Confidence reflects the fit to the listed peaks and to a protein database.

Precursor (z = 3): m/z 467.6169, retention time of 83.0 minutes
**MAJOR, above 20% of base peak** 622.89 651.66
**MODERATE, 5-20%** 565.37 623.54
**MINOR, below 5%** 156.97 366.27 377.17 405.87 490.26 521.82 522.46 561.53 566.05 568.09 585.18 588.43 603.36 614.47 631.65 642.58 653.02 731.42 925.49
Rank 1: VGDSVLVKIITKE
Probability correct: 99%
Mods: none
Formula: C63H113N15O20
Explained intensity: 78%
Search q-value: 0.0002
Protein match: Probable proteasome subunit beta type-6 (pam1, Q9UQY2)
Residues: 201-213
Protein's organism: Schizosaccharomyces pombe
Precursor neutral mass: 1399.829 Da
Residues the ladder does not order: S4-V7, I10-E13
Peaks accounted for:
  490.26 y(4)
  565.37 y(10)++
  603.36 y(5)
  622.89 y(11)++
  642.58 y(12)-H2O++
  651.66 y(12)++
  731.42 y(6)

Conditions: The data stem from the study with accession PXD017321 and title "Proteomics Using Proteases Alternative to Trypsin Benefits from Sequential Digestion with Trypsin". The sample was prepared from Schizosaccharomyces pombe OY26. Sample conditions: strain: oy26; material: whole cell lysate; extract: in-gel digest with GluC. Proteolysis: Glu-C. Spectra from LTQ Orbitrap Elite, fragmentation method CID. The fragment scans are low resolution (about ±0.5 m/z).